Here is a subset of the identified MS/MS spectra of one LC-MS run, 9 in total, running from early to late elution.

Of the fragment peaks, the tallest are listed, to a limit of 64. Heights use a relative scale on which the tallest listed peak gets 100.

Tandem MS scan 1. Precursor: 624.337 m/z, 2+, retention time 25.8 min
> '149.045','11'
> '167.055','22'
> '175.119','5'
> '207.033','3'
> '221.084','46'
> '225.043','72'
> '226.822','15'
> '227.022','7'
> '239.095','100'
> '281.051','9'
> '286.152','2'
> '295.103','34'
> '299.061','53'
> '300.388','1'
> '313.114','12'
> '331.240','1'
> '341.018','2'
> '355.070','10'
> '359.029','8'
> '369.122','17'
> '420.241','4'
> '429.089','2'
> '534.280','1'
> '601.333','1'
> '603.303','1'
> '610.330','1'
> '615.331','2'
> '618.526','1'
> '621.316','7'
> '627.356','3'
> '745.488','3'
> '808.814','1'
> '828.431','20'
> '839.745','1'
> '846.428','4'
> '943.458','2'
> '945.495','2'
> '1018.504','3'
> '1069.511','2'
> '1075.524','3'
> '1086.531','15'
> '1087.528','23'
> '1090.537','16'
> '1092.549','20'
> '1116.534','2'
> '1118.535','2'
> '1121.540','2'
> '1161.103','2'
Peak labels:
175.119: y1
627.356: y5
828.431: y8
420.241: b1
534.280: b3
621.316: b4
846.428: b6
945.495: b7
286.152: y2-NH3
610.330: y5-NH3
603.303: b4-H2O
615.331: p-H2O++
Possible identities:
- (+304.21)-DGGSPQVQR (prob. 90%)
Neutral mass: 1246.659 Da; Stretches of unproven order: P5-Q6

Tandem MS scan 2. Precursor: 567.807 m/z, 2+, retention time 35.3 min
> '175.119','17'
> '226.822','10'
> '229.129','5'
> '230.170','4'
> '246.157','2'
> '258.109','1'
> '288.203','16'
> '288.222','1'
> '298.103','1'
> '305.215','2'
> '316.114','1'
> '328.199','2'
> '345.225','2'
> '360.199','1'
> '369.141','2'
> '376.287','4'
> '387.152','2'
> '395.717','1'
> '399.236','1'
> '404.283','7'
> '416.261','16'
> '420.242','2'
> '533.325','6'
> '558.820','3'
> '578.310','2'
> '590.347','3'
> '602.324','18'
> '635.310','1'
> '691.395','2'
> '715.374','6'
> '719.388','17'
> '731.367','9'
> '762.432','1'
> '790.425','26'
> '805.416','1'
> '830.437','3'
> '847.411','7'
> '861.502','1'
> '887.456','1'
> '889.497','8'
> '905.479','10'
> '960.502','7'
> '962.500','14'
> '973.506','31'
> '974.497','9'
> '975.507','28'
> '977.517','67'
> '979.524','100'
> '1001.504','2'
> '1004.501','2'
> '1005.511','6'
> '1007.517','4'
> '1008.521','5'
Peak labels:
175.119: y1
288.203: y2
715.374: y7
420.242: b1
578.310: b3
847.411: b6
960.502: b7
305.215: whole tag
Possible identities:
- (+304.21)-DTGPGDLR (prob. 90%)
Neutral mass: 1133.599 Da; Stretches of unproven order: T2-G3, P4-D6
Further peaks fit a co-eluting peptide: (+304.21)-VEGEAVAR (2+), giving y2 246.157, y3 345.225, y4 416.261, b2 533.325, b3 590.347, y6 602.324, b4 719.388, y7 731.367, b5 790.425, b6 889.497

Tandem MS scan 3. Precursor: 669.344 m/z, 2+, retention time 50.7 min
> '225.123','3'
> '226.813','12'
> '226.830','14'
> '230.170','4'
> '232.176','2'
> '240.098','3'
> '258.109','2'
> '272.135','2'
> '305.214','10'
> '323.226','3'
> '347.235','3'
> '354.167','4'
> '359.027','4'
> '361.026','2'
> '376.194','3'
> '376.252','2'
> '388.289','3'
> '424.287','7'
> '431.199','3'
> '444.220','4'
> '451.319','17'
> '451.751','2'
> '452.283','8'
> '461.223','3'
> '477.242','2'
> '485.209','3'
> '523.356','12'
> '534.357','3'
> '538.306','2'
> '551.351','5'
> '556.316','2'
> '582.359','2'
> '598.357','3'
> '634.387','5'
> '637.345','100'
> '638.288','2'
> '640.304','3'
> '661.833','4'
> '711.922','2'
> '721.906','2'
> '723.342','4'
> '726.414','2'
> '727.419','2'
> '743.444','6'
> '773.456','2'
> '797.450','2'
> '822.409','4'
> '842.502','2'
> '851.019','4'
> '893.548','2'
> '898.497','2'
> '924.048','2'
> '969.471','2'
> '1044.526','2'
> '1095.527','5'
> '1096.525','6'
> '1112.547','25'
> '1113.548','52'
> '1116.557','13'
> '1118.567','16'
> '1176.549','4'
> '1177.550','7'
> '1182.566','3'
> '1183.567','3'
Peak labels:
376.194: y3
477.242: y4
640.304: y5
452.283: b1
551.351: b2
272.135: y2-NH3
723.342: y6-CH4SO
822.409: y7-CH4SO
634.387: b3-CH4SO
797.450: b4-CH4SO
898.497: b5-CH4SO
424.287: a1
523.356: a2
637.345: p-CH4SO++
305.214: whole tag
Possible identities:
- (+304.21)-FVM(+15.99)YTSNR (prob. 90%)
Neutral mass: 1336.673 Da; Stretches of unproven order: S6-R8

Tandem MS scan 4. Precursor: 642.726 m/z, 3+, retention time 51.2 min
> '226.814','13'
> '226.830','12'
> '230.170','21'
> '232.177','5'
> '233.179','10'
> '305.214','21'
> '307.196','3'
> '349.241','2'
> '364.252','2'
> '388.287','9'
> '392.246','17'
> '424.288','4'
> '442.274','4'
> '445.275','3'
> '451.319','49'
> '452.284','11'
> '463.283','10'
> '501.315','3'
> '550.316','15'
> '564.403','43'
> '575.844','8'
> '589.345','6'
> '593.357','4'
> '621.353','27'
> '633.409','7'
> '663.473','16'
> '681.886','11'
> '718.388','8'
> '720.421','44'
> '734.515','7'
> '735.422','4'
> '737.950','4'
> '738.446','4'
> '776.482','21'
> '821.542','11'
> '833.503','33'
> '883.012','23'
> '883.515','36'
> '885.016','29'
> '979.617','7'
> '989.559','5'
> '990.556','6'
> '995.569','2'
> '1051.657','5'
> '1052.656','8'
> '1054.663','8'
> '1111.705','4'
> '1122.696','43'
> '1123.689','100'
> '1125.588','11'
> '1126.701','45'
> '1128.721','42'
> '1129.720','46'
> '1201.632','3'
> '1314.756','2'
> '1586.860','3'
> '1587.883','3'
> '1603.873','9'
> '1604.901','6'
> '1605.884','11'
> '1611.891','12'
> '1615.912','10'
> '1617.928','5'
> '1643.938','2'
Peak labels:
451.319: y1
564.403: y2
776.482: y4
737.950: y7++
452.284: b1
589.345: b2
718.388: b3
575.844: b4++
681.886: b6++
424.288: a1
305.214: whole tag
738.446: y7++ 13C
Possible identities:
- (+304.21)-FHEK(+304.21)PDLK(+304.21) (prob. 99%)
Neutral mass: 1925.156 Da; Stretches of unproven order: P5-D6
Further peaks fit a co-eluting peptide: (+304.21)-SASAVLK(+304.21) (2+), giving b2 463.283, b3 550.316, b4 621.353, y3 663.473, b5 720.421, y5 821.542, b6 833.503

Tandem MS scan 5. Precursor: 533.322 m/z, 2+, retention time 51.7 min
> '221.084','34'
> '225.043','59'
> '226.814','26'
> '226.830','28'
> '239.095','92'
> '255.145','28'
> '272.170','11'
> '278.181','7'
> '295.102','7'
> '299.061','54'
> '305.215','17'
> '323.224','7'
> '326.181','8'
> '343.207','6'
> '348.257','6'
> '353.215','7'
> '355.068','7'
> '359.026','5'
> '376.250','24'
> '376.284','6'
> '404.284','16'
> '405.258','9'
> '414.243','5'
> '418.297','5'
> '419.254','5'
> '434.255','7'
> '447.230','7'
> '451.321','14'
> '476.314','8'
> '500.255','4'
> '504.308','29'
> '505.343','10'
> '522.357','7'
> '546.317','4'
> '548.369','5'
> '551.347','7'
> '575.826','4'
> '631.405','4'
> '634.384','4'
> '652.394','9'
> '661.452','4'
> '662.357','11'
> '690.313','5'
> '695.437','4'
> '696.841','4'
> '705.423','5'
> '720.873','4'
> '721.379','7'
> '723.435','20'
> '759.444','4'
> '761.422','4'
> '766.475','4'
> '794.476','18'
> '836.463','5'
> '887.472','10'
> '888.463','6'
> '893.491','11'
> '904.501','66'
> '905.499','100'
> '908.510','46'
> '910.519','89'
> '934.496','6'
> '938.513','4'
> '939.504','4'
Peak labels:
272.170: y2
343.207: y3
414.243: y4
662.357: y6
404.284: b1
551.347: b2
652.394: b3
723.435: b4
255.145: y2-NH3
326.181: y3-NH3
634.384: b3-H2O
705.423: b4-H2O
376.284: a1
695.437: a4
305.215: whole tag
Possible identities:
- (+304.21)-VFTAAPR (prob. 90%)
Neutral mass: 1064.629 Da; Stretches of unproven order: P6-R7

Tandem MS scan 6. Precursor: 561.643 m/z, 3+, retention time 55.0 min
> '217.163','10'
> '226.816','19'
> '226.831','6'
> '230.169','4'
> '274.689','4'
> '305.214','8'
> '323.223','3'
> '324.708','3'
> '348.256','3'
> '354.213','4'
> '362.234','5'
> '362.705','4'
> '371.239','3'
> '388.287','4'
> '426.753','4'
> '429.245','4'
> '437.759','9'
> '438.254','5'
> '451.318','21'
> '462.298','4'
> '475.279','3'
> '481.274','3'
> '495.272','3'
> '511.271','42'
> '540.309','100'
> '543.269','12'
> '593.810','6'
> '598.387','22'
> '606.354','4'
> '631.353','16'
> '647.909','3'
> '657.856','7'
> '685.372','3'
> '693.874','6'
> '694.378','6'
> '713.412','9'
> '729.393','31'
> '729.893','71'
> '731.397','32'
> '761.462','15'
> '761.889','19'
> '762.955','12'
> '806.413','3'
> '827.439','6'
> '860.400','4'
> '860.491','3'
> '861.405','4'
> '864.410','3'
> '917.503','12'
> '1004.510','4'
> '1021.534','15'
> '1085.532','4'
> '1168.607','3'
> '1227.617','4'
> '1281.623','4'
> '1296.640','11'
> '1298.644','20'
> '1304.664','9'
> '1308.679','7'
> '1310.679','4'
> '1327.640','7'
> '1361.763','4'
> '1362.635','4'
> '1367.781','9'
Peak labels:
451.318: y1
598.387: y2
713.412: y3
917.503: y5
1085.532: b7
543.269: b7++
806.413: b5-NH3
1021.534: b7-CH4SO
1168.607: b8-CH4SO
540.309: p-CH4SO+++
305.214: whole tag
Possible identities:
- (+304.21)-RGM(+15.99)TGFDFK(+304.21) (prob. 90%)
Neutral mass: 1681.907 Da; Stretches of unproven order: R1-T4, G5-F6

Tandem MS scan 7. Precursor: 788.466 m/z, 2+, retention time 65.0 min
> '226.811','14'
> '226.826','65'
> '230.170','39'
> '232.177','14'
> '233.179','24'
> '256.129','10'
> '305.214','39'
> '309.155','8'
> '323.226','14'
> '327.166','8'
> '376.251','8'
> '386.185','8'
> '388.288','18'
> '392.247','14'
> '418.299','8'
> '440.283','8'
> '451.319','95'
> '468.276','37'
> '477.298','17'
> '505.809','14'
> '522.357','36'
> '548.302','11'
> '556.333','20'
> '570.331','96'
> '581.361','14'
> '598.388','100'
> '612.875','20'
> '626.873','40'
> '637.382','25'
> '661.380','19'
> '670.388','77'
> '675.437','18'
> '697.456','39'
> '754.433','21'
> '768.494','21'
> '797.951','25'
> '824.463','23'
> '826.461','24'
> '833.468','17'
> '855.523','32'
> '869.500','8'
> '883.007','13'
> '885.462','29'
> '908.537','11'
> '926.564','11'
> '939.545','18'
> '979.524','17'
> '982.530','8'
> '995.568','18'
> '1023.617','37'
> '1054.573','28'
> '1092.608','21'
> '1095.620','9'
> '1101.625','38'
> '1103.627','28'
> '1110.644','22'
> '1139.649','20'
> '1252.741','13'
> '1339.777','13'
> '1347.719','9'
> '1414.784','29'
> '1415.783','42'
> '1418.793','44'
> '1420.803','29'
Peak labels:
451.319: y1
522.357: y2
637.382: y3
908.537: y6
995.568: y7
468.276: b1
581.361: b2
826.461: b5
939.545: b6
1054.573: b7
440.283: a1
305.214: whole tag
Possible identities:
- (+304.21)-YLSSAIDAK(+304.21) (prob. 99%)
Neutral mass: 1574.917 Da; Stretches of unproven order: S4-A5
Further peaks fit a co-eluting peptide: (+304.21)-SK(+304.21)EGEISPASAVFK(+304.21) (3+), giving y2 598.388, y3 697.456, y4 768.494, y5 855.523, y6 926.564, y7 1023.617, y8 1110.644, b5 1139.649, b6 1252.741, b7 1339.777

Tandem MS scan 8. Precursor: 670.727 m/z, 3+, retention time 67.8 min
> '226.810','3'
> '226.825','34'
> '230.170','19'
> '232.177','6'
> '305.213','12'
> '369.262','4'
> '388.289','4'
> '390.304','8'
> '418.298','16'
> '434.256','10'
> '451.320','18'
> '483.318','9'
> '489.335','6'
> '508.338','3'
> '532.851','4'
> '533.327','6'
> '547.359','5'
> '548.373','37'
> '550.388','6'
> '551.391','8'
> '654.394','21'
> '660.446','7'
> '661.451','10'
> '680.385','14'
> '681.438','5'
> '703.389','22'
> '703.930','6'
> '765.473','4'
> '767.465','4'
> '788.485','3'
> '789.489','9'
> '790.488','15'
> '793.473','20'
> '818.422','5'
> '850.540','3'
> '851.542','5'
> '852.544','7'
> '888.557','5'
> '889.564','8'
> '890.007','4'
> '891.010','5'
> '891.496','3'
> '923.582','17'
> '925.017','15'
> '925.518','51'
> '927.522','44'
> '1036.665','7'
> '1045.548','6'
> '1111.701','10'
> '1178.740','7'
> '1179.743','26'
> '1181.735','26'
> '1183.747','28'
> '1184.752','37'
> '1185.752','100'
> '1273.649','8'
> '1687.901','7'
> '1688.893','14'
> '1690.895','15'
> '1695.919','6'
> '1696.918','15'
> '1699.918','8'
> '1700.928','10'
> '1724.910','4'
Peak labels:
703.389: y6
818.422: y7
1045.548: y9
1273.649: y11
369.262: b1++
483.318: b3++
532.851: b4++
654.394: b6++
703.930: b7++
305.213: whole tag
Possible identities:
- (+304.21)-K(+304.21)VEVQDVIQGMR (prob. 90%)
Neutral mass: 2009.159 Da; Stretches of unproven order: V2-E3, I8-R12

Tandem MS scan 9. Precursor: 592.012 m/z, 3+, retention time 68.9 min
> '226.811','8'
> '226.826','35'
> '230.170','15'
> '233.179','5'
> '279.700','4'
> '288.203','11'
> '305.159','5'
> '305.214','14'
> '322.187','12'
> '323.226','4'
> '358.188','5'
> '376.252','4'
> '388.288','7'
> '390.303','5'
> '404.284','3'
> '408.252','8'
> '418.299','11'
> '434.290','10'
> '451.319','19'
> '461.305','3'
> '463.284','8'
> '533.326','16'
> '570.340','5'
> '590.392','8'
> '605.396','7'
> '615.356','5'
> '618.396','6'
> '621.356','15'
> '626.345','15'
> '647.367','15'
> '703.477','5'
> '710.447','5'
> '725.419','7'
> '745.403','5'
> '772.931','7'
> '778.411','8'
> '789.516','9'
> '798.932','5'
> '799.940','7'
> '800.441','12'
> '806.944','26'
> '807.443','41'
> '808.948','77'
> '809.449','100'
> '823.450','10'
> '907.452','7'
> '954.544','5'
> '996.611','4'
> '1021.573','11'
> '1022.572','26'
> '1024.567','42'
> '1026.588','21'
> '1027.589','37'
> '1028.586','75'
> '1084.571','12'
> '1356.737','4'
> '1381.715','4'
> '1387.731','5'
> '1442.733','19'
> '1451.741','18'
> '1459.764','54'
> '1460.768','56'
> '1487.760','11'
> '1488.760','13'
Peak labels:
434.290: y4++
996.611: y5
621.356: y7++
1356.737: y8
418.299: b1
533.326: b2
647.367: b3
778.411: b4
907.452: b5
590.392: y2-NH3
703.477: y3-NH3
390.303: a1
305.214: whole tag
Possible identities:
- (+304.21)-IDNMEFLK(+304.21)R (prob. 90%)
Neutral mass: 1773.014 Da; Stretches of unproven order: F6-R9

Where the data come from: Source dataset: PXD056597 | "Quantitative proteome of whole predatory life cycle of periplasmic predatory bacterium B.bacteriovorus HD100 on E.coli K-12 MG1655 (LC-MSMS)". The sample was sourced from Bdellovibrio bacteriovorus HD100. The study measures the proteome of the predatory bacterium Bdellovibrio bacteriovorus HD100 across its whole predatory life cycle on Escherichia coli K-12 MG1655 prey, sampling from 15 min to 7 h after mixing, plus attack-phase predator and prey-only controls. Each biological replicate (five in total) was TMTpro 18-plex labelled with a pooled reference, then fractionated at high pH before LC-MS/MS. Recorded for this sample: strain: HD100 and K-12 MG1655; material: cell pellet; genotype: wild type; medium: Ca/HEPES buffer. The proteins had been digested by trypsin. MS/MS acquired on Orbitrap Fusion Lumos.